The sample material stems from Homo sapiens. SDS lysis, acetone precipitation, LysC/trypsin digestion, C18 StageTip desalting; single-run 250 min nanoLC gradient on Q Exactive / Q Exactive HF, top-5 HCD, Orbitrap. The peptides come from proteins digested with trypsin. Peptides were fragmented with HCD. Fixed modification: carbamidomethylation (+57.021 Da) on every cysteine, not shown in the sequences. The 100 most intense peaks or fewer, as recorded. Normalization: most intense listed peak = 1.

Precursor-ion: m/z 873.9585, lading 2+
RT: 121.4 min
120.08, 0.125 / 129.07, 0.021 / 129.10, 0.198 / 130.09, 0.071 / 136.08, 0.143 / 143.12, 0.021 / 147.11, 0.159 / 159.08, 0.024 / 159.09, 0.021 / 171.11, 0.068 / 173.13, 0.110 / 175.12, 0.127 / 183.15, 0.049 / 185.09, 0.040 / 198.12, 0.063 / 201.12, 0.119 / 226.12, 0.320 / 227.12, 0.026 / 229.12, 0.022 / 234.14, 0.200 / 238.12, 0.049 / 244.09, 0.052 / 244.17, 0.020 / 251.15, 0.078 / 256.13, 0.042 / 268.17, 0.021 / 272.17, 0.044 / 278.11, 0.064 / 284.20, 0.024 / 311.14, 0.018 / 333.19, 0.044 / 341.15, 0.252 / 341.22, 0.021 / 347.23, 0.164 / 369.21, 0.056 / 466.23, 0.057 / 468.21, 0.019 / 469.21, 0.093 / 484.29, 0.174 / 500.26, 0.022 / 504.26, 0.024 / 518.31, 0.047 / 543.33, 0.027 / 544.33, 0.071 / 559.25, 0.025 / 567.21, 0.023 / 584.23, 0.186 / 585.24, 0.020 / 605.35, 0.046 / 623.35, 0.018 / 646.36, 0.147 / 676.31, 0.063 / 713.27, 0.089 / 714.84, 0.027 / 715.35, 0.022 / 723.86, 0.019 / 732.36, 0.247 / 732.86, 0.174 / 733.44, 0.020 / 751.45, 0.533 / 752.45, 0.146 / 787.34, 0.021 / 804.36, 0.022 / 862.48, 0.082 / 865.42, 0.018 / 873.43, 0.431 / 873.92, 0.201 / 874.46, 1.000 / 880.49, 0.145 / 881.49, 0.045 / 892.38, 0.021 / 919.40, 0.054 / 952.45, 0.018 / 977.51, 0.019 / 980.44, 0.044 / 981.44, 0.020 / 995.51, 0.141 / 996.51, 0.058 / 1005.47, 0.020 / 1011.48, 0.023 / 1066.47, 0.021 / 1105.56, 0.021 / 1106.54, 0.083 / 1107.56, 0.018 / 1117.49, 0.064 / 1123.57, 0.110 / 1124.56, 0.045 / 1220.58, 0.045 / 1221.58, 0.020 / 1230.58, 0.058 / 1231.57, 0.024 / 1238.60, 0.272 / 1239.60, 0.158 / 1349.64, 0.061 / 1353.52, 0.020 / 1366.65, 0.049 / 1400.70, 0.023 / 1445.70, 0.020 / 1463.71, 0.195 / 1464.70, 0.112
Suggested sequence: LGLPQDQDEPGLHLSK (prob. 99%)
Mods: none | Mass error: +4.4 ppm | Share of listed intensity explained: 57% | Bond coverage: 12 of 15 | Source protein: Specifically androgen-regulated gene protein (SARG, Q9BW04) | Measured neutral mass: 1745.902 Da
Fragment matches: 751.45 (y7); 226.12 (PQ internal); 1238.60 (y11); 341.15 (PQD internal); 732.36 (y13²⁺); 234.14 (y2); 129.10 (y1-H2O); 1463.71 (y13); 584.23 (PQDQD internal); 732.86 (y13²⁺ M+1); 484.29 (y4); 347.23 (y3); 147.11 (y1); 1239.60 (y11 M+1); 752.45 (y7 M+1); 880.49 (y8); 995.51 (y9); 201.12 (LS internal); 173.13 (LS-CO internal); 1123.57 (y10); 469.21 (PQDQ internal); 713.27 (PQDQDE internal); 1106.54 (y10-NH3); 862.48 (y8-H2O); 251.15 (LH internal); 130.09 (y1-NH3); 171.11 (b2); 198.12 (PQ-CO internal); 1349.64 (y12-NH3); 244.09 (QD internal); 1366.65 (y12); 518.31 (PGLHL internal); 1220.58 (y11-H2O); 881.49 (y8 M+1); 284.20 (b3); 1400.70 (b13); 268.17 (GLP internal); 1105.56 (y10-H2O); 143.12 (a2); 733.44 (y7-H2O); 1445.70 (y13-H2O); 585.24 (PQDQD internal M+1); 1221.58 (y11-H2O M+1); 723.86 (y13-NH3²⁺); 977.51 (y9-H2O)